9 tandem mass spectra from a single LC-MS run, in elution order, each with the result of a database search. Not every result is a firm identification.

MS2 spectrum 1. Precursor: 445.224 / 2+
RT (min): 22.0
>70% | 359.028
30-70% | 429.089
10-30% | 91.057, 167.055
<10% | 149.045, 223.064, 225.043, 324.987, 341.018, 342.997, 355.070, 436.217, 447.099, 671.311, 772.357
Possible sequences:
* RGPSGTDTV (moderate, 75%)
Peak annotations:
436.217  p-H2O²⁺
671.311  b7
772.357  b8

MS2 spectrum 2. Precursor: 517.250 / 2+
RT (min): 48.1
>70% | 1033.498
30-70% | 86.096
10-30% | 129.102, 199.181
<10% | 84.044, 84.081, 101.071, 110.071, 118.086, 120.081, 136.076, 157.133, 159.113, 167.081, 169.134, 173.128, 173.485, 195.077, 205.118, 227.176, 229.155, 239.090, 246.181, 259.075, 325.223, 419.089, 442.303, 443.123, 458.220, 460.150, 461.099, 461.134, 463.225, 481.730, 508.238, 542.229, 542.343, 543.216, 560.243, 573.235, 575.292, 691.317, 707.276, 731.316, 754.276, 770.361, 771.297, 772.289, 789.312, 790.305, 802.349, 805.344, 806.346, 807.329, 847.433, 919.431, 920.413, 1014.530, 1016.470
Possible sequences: unidentified

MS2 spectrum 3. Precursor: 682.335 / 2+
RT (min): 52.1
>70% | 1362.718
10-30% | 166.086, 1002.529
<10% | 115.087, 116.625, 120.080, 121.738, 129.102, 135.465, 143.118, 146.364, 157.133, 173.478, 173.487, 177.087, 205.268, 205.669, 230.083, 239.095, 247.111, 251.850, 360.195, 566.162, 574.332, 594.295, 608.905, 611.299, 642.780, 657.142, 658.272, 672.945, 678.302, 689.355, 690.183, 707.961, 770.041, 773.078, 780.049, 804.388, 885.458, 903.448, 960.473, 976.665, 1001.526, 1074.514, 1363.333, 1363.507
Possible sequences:
* AAFNGVDDGRLASA (very strong, 99%)
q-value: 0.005
Peak annotations:
115.087  a2
120.080  immonium F
177.087  y2
574.332  y6
594.295  b12²⁺
611.299  y12²⁺
658.272  b7-NH3
689.355  y7
804.388  y8
885.458  y9-H2O
903.448  y9
960.473  y10
1074.514  y11

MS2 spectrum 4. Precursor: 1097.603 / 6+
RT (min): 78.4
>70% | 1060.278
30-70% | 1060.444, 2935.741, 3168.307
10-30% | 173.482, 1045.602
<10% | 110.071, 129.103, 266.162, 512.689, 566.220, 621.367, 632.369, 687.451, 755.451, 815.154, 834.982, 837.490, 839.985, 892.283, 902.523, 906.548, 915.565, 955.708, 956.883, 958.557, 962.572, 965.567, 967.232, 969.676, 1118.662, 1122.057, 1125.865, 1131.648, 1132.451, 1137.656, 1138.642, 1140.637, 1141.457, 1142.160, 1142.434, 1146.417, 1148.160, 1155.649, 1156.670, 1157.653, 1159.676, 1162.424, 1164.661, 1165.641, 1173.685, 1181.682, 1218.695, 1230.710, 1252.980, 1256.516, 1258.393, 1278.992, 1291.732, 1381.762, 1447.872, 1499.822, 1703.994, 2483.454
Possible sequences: unknown

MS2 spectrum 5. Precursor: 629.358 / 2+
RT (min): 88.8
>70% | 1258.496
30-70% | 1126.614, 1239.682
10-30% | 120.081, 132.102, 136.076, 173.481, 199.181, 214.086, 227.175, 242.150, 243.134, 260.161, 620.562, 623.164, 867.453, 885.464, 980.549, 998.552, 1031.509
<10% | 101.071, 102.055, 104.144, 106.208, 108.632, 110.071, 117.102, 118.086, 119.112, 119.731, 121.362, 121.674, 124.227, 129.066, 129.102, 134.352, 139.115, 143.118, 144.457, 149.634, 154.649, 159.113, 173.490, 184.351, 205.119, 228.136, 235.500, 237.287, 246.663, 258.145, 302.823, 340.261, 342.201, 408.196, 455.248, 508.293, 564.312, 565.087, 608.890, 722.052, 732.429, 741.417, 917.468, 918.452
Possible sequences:
* ILLGSEQGSLQL (strong, 95%)
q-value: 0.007
Peak annotations:
101.071  immonium Q
102.055  immonium E
132.102  y1
199.181  a2
227.175  b2
242.150  y2-H2O
243.134  y2-NH3
258.145  int. LGS
260.161  y2
340.261  b3
741.417  b7
867.453  b9-H2O
885.464  b9
918.452  y9
980.549  b10-H2O
998.552  b10
1126.614  b11

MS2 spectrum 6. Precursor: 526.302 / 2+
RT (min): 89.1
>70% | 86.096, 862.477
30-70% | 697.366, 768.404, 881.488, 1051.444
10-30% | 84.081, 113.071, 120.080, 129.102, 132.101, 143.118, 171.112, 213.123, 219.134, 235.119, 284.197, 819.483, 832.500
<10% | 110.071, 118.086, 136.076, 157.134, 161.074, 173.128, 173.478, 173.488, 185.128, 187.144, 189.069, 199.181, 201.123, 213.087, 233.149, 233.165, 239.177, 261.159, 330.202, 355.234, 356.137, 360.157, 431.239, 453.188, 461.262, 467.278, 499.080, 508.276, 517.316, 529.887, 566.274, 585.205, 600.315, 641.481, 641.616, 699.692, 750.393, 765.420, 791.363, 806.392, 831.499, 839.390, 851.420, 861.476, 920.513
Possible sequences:
* GLIAFDRFL (strong, 85%)
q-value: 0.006
Peak annotations:
86.096  immonium L/I
120.080  immonium F
132.101  y1
143.118  a2
157.134  int. IA-CO
171.112  b2
185.128  int. IA
261.159  y2-H2O
284.197  b3
355.234  b4
566.274  int. FDRF
697.366  y5
750.393  y6-H2O
768.404  y6
881.488  y7

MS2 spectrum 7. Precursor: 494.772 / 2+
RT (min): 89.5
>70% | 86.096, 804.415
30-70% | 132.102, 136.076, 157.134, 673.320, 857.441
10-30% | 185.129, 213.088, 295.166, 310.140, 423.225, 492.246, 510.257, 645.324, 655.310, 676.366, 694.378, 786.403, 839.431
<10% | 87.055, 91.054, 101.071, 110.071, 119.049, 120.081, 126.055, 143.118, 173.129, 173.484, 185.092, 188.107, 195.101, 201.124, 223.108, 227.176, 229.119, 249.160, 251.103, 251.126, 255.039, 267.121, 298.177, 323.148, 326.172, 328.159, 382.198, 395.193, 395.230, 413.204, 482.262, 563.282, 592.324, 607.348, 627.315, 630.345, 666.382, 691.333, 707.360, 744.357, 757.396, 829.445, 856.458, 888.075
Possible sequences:
* ALPPDLSYI (strong, 90%)
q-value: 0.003
Peak annotations:
86.096  immonium L/I
132.102  y1
136.076  immonium Y
157.134  a2
173.129  int. LS-CO
185.092  int. PD-CO
185.129  b2
201.124  int. LS
213.088  int. PD
223.108  int. SY-CO
229.119  int. DL
251.103  int. SY
295.166  y2
310.140  int. PPD
326.172  int. PDL
382.198  y3
413.204  int. PDLS
423.225  int. LPPD
510.257  int. PPDLS
607.348  b6
666.382  a7
673.320  int. PPDLSY
676.366  b7-H2O
694.378  b7
707.360  y6
786.403  y7-H2O
804.415  y7
829.445  a8
839.431  b8-H2O
857.441  b8

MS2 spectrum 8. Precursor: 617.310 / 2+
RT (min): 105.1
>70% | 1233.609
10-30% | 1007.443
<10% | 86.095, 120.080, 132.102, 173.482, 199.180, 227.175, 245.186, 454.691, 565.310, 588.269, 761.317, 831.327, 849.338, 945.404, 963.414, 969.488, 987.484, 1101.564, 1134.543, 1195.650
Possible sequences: no reliable match

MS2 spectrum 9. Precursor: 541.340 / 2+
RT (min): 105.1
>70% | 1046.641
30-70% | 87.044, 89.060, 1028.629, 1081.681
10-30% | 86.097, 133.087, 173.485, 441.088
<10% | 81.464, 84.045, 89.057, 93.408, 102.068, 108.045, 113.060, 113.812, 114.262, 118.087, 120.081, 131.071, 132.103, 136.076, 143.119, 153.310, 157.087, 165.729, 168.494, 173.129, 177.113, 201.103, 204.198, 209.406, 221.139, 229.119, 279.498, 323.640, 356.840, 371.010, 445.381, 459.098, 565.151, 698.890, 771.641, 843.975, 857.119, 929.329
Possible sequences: unassigned

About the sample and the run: Sample origin: Homo sapiens. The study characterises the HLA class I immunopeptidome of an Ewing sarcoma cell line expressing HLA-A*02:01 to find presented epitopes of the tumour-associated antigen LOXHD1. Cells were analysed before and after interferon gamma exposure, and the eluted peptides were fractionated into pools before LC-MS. Sample conditions: run type: fraction series; strain: SK-N-MC expressing HLA-A*02:01; material: cells; health: Ewing sarcoma; treatment: untreated; extract: HLA class I peptides (bb7.2 immunoprecipitation); fraction: 6. Keep in mind that nobody digested this sample with a protease before measuring it. Which instrument? Orbitrap Fusion.